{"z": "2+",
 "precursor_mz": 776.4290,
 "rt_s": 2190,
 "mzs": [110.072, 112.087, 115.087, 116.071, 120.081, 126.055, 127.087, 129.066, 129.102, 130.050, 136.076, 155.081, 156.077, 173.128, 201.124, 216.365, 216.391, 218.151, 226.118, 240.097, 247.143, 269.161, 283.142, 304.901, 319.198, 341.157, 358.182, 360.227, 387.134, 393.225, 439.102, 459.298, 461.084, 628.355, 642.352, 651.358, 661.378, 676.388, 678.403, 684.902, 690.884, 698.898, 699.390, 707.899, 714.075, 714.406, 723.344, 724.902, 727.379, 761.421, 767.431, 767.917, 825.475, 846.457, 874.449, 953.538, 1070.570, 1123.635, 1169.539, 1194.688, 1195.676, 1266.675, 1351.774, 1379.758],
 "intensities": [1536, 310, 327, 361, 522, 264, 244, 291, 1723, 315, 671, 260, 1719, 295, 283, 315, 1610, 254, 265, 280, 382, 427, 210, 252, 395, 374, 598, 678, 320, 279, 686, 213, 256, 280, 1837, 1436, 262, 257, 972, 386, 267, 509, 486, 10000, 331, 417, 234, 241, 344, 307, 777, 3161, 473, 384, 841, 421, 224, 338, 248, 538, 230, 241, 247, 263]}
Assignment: SNRAGLQFPVGRIH
Assignment confidence: 99%
PTMs: none
Theoretical neutral mass: 1550.8430 Da
Precursor error: +0.3 ppm
Matched intensity: 40%
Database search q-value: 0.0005
Ions assigned:
- 156.077: y1
- 269.161: y2
- 678.403: y6
- 825.475: y7
- 953.538: y8
- 1123.635: y10
- 1194.688: y11
- 358.182: b3
- 727.379: b7
- 874.449: b8
- 1070.570: b10
- 642.352: b12(2+)
- 698.898: b13(2+)
- 661.378: y6-NH3
- 341.157: b3-NH3
- 1266.675: b12-NH3
- 1379.758: b13-NH3
- 699.390: a7
- 846.457: a8
- 767.431: p-H2O(2+)
- 767.917: p-NH3(2+)
- 110.072: immonium H
- 112.087: immonium R-NH3
- 120.081: immonium F

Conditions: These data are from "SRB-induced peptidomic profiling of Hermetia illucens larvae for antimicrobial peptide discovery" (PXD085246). The analysed material came from Hermetia illucens. Conditions of this sample: material: whole larvae; time: fifth-instar larvae, 24 h after challenge; treatment: untreated control; extract: 8 M urea lysate, ultrafiltration filtrate (peptides). Which protease was used? None; the peptides were measured undigested. The peptide ions were fragmented by HCD; the mass spectrometer was Q Exactive HF-X.